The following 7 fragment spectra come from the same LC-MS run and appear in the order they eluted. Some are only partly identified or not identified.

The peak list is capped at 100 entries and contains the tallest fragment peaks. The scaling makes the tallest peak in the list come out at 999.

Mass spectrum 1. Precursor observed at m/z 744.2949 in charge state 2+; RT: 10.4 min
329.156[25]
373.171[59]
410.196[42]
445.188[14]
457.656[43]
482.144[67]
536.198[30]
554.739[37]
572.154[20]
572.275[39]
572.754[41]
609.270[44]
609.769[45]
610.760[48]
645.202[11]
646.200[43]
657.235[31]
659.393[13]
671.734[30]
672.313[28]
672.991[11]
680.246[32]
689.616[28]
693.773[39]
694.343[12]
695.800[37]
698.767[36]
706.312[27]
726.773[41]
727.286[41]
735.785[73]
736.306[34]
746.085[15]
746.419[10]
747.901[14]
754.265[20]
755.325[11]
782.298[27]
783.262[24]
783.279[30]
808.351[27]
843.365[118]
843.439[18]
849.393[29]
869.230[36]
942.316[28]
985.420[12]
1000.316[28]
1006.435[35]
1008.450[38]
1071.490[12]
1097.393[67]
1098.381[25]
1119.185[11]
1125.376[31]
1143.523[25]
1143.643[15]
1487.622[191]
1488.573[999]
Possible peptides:
#1 TY(+79.97)HYHC(+57.02)GVQDK | confident
Calculated mass: 1486.5701 Da
Fragment ions: y3-NH3+ 373.171, b3+ 482.144, b4+ 645.202, y10++ 693.773, y6+ 706.312, precursor-NH3++ 735.785, y7+ 843.365, y8+ 1006.435, b8+ 1098.381

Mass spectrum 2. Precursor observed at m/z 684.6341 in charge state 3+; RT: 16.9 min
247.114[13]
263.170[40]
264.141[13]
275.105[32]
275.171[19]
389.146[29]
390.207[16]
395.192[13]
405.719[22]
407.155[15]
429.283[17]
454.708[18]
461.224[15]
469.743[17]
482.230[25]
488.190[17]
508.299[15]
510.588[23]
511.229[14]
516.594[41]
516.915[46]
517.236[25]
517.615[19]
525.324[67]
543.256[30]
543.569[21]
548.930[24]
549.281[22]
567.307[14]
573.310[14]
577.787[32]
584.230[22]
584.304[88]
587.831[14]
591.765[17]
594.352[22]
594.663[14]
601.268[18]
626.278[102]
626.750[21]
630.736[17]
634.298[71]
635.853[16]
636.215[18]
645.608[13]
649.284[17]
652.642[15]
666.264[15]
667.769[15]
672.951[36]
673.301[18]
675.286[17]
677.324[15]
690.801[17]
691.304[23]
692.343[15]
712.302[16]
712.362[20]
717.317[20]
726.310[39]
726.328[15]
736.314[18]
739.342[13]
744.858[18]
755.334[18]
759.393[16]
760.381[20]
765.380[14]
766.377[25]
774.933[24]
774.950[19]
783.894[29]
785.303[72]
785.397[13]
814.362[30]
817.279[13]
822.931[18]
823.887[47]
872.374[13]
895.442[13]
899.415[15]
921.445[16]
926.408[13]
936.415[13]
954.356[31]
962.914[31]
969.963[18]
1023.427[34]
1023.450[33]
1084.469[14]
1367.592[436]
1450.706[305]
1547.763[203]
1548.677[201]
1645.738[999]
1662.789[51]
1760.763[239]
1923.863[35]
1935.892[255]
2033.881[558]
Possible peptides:
#1 QYDPPAESQQSES(+79.97)PPRR | probable
#2 QYDPPAESQQS(+79.97)ESPPRR | unlikely
The fragments leave the site open.
Calculated mass: 2050.8746 Da
Fragment ions for the leading candidate: y4++ 263.170, b2-NH3+ 275.105, b3-H2O+ 389.146, int PPAE 395.192, y7-H3PO4++ 405.719, b3+ 407.155, y7++ 454.708, y8-H3PO4++ 469.743, y4-NH3+ 508.299, y4+ 525.324, b5-NH3+ 584.230, y5-H3PO4+ 594.352, b5+ 601.268, y10++ 626.278, y5-NH3+ 675.286, y12-H3PO4++ 677.324, y11++ 690.801, y11++ iso1 691.304, y12-H2O++ 717.317, y12++ 726.310, y14-H2O++ 814.362, y15-NH3++ 872.374, y13-H3PO4+ 1450.706, y14-H3PO4+ 1547.763, y13+ 1548.677, y14+ 1645.738, y15-H3PO4+ 1662.789, y15+ 1760.763

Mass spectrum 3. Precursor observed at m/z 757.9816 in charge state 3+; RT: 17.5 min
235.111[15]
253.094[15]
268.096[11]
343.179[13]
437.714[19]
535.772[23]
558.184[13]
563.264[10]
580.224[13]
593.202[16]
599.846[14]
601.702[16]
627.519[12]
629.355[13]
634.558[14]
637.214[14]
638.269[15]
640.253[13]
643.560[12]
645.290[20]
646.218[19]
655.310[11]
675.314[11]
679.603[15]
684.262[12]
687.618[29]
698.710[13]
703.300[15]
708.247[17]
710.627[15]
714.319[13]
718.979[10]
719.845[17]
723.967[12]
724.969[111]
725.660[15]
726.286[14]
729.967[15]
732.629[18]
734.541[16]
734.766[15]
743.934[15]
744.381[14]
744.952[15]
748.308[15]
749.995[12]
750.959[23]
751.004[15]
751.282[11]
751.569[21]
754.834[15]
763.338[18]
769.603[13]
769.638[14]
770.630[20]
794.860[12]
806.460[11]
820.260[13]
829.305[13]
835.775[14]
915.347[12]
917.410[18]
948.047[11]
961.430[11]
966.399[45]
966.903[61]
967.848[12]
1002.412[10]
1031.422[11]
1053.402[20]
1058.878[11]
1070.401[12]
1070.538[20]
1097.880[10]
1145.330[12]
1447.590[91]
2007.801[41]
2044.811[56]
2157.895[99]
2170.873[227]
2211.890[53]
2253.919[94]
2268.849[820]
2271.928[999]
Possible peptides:
#1 NPEPDSDEHT(+79.97)PVEDEEPKK | probable
#2 NPEPDS(+79.97)DEHTPVEDEEPKK | unlikely
The fragments leave the site open.
Calculated mass: 2270.9216 Da
Fragment ions for the leading candidate: y7++ 437.714, y9++ 535.772, b10++ 601.702, b6+ 640.253, y17+++ 687.618, y16-H3PO4++ 917.410, y16++ 966.399, y16++ iso1 966.903, y9+ 1070.538, y18+ 2157.895, precursor+ 2271.928

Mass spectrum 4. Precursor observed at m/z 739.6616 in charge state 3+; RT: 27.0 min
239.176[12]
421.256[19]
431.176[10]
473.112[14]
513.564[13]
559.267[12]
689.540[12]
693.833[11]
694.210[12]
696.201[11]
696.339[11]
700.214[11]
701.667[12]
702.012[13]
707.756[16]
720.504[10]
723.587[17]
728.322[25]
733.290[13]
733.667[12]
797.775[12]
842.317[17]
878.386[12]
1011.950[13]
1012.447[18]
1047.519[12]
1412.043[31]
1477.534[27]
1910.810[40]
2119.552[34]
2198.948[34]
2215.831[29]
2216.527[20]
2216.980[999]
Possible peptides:
#1 GHLLLDSDERPS(+79.97)PEEEEGK | possible
#2 GHLLLDS(+79.97)DERPSPEEEEGK | unlikely
The fragments leave the site open.
Fragment ions for the leading candidate: b4+ 421.256, precursor-H2O+++ 733.667, y14++ 842.317, b15++ 878.386, y17++ 1011.950, y17++ iso1 1012.447, precursor+ 2216.980

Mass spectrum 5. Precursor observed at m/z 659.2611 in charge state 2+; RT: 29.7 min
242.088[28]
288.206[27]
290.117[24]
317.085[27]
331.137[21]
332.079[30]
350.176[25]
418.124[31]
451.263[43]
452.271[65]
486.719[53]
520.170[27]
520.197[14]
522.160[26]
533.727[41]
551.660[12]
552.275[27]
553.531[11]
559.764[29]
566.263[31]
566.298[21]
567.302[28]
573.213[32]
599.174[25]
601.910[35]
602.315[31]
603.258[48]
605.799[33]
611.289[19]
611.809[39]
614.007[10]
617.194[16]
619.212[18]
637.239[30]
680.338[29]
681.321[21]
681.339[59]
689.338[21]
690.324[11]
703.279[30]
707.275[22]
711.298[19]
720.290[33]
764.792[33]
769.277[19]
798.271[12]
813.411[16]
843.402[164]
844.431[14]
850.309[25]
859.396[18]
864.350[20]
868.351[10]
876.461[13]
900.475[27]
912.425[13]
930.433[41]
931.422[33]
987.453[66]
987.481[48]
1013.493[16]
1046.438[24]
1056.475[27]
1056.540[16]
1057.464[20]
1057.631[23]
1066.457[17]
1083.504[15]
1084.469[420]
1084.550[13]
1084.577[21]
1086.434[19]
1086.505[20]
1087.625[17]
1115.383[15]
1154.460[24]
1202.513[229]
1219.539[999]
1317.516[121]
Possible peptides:
#1 YS(+79.97)GSYNDYLR | probable
Calculated mass: 1316.5074 Da
Fragment ions: y2+ 288.206, b3-H3PO4+ 290.117, y3+ 451.263, y4+ 566.298, y5+ 680.338, b7-H3PO4+ 769.277, y6+ 843.402, y7-H2O+ 912.425, y7+ 930.433, y8+ 987.453, y9-H3PO4+ 1056.475, y9+ 1154.460, precursor+ 1317.516

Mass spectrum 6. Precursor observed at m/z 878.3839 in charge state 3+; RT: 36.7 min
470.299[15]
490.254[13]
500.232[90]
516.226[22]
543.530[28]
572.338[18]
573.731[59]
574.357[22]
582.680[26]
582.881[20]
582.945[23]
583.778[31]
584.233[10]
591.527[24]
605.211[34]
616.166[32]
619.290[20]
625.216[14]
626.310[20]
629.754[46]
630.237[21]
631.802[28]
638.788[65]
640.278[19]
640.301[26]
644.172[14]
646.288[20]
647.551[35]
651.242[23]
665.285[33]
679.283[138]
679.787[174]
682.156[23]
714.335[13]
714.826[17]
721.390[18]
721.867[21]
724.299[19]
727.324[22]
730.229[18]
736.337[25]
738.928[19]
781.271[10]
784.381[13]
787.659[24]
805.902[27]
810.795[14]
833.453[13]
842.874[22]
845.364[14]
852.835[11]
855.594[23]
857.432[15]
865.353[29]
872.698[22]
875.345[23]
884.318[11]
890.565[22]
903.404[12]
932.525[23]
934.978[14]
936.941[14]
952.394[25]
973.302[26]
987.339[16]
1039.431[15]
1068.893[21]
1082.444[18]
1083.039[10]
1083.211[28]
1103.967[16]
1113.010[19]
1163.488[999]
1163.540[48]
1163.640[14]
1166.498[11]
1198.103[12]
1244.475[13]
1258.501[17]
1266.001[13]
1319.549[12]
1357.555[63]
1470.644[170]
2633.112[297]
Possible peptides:
#1 IIDKEGDDY(+79.97)EVIPNSNFY(+79.97)VSR | likely
#2 IIDKEGDDY(+79.97)EVIPNSNFYVS(+79.97)R | unlikely
The fragments leave the site open.
Fragment ions for the leading candidate: b4+ 470.299, y9-NH3++ 573.731, b10++ 629.754, y10++ 638.788, b11++ 679.283, b11++ iso1 679.787, y6+ 865.353, precursor-NH3+++ 872.698, y7+ 952.394, y9+ 1163.488, b10+ 1258.501, b11+ 1357.555, b12+ 1470.644, precursor+ 2633.112

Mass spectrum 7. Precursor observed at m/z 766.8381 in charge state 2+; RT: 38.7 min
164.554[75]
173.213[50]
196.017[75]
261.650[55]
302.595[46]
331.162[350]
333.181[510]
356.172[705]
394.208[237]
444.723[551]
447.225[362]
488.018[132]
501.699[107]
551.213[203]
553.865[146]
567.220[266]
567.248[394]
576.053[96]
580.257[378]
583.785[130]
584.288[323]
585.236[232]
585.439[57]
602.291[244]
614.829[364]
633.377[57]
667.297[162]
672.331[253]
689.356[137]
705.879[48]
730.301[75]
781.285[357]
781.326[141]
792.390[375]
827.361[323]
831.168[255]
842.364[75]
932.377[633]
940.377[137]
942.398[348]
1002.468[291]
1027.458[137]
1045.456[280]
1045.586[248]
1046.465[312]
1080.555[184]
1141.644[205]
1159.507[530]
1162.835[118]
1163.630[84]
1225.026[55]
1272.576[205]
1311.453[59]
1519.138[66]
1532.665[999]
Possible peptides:
#1 EMLNLY(+79.97)IENEGK | confident
Calculated mass: 1531.6630 Da
Fragment ions: y3+ 333.181, y4+ 447.225, y9++ 580.257, y6-NH3+ 672.331, y6+ 689.356, y7+ 932.377, b7-NH3+ 940.377, y8-H2O+ 1027.458, y8+ 1045.456, y8+ iso1 1046.465, y9+ 1159.507, y10+ 1272.576

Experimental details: The sample was taken from Homo sapiens. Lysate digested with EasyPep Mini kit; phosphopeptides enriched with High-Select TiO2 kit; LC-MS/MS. Experimental condition: strain: HEK293T; material: cell lysate; extract: TiO2 phosphopeptide enrichment. Enzymatic digestion was performed using trypsin.